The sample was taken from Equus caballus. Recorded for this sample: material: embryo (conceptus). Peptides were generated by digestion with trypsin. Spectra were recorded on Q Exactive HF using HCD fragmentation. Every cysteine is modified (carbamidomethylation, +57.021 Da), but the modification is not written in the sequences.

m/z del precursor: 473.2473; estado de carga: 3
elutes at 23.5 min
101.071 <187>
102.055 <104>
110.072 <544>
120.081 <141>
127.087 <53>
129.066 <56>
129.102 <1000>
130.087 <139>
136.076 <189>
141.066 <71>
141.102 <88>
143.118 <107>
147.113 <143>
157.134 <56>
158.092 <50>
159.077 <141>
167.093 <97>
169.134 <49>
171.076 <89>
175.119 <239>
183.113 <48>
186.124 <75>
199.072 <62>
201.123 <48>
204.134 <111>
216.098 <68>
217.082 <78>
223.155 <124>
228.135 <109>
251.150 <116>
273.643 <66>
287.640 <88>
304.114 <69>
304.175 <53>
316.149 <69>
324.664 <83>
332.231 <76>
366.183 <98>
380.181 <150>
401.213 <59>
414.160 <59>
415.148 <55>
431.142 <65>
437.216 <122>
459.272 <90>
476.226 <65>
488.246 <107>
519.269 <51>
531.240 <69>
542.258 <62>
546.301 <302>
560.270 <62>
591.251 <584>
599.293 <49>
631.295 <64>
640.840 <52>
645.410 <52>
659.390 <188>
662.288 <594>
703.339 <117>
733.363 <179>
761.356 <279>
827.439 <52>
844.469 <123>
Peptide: HLADHGQLSGVQR [99%]
Modifications: none | Theoretical neutral mass: 1416.7222 Da | Cleavages seen: 9 of 12 | Protein match: 28S ribosomal protein S14, mitochondrial (MRPS14, F7C1X2) | Measured neutral mass: 1416.720 Da
Assigned peaks: 110.072 -> imm. H, 546.301 -> y5, 175.119 -> y1, 659.390 -> y6, 101.071 -> imm. Q, 380.181 -> b7++, 223.155 -> a2, 844.469 -> y8, 437.216 -> b4, 251.150 -> b2, 459.272 -> y4, 287.640 -> b5++, 316.149 -> b6++, 631.295 -> b6, 304.175 -> b3-H2O, 827.439 -> y8-NH3, 640.840 -> y12++, 158.092 -> y1-NH3